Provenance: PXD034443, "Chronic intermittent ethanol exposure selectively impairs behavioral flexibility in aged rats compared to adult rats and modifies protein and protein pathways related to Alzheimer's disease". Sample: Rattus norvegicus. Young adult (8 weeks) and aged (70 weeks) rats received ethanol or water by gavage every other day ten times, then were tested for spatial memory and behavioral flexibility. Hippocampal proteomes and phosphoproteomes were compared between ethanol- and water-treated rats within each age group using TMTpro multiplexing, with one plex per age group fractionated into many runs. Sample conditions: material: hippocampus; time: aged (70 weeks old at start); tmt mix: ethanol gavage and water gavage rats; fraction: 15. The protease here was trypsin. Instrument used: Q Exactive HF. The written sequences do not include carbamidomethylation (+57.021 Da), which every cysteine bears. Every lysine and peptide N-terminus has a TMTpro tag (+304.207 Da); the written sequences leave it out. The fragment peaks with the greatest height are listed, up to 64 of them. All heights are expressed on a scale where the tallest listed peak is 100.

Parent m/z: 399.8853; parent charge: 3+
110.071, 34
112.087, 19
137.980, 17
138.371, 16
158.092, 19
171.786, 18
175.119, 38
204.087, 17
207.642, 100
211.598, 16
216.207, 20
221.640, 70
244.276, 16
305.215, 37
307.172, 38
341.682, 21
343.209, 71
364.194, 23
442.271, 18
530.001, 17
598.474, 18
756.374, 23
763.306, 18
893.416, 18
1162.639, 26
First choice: HGNNQPAR
Probability: 95%
Modifications: only the fixed ones
Elemental formula: C43[13C]7H81N17[15N]2O15
Precursor error: +0.5 ppm
Share of listed intensity explained: 53%
Backbone bonds with an ion: 5 of 7
Observed mass: 1196.634 Da
Peak annotations: 110.071 is imm H | 112.087 is imm R-NH3 | 158.092 is y1-NH3 | 175.119 is y1 | 221.640 is b1++ | 305.215 is tag ion | 307.172 is b3++ | 343.209 is y3 | 364.194 is b4++ | 442.271 is b1 | 756.374 is y7